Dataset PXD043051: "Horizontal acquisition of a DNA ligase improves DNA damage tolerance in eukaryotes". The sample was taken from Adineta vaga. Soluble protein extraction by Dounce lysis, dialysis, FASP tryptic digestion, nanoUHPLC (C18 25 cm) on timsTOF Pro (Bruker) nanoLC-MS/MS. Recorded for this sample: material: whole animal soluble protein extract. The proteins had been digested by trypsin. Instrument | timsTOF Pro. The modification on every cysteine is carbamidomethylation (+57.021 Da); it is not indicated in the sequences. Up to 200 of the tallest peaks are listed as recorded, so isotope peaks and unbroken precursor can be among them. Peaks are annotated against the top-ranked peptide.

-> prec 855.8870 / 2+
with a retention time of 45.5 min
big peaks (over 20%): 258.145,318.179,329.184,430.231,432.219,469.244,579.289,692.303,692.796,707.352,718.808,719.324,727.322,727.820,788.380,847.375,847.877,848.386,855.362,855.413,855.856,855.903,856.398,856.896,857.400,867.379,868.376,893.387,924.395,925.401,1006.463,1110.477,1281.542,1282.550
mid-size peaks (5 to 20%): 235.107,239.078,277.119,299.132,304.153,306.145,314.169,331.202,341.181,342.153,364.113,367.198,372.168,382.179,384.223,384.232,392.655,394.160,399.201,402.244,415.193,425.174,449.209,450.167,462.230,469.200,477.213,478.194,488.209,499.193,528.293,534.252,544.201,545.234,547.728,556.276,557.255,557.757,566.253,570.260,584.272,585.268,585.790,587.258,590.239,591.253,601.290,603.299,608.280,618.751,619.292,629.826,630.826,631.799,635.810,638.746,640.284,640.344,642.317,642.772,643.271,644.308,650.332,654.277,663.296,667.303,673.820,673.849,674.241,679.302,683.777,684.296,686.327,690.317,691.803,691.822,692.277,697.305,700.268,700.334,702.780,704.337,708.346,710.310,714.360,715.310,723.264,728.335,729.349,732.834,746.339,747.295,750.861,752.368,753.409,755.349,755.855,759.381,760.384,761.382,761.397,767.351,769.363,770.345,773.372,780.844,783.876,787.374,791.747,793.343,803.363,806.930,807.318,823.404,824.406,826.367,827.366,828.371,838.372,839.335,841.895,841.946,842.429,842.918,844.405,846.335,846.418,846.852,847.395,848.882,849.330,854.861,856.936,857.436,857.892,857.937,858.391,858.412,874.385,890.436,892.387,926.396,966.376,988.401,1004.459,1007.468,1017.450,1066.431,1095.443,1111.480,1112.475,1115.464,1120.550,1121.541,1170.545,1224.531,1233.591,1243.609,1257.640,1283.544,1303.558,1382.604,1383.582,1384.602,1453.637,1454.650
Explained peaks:
318.18	y3 +GNK
432.22	y4 +N
579.29	y5 +F
650.33	y6 +A
707.35	y7 +G
867.38	y8 +C
924.40	y9 +G
1110.48	y10 +W
1224.53	y11 +N
1281.54	y12 +G
1382.60	y13 +T
691.80	y13++
1453.64	y14 +A
727.32	y14++
783.88	y15++ +I
258.15	b3 +SGI
329.18	b4 +A
430.23	b5 +T
601.29	b7 +GN
787.37	b8 +W
844.41	b9 +G
415.19	y4-NH3
690.32	y7-NH3
718.81	y14-NH3++
803.36	y16-H2O++
469.24	b6-H2O
584.27	b7-NH3
769.36	b8-H2O
770.35	b8-NH3
827.37	b9-NH3
1115.46	b12-NH3
759.38	a8
847.38	parent-NH3++
692.30	y13++ isotope
727.82	y14++ isotope
760.38	a8 isotope
828.37	b9-NH3 isotope
847.88	parent-NH3++ isotope
848.39	parent-NH3++ 2nd isotope
848.88	parent-NH3++ 3rd isotope
868.38	y8 isotope
925.40	y9 isotope
1111.48	y10 isotope
1112.48	y10 2nd isotope
1282.55	y12 isotope
1283.54	y12 2nd isotope
1454.65	y14 isotope
Best match: SGIATGNWGCGAFNGNK
Est. probability: 99%
Other contenders: nothing close
Modified residues: only the fixed ones
Chemical formula: C72H107N23O24S
Error: +0.8 ppm
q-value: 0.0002
Precursor neutral mass: 1709.759 Da
Residues the ladder does not order: S1-G2, G15-K17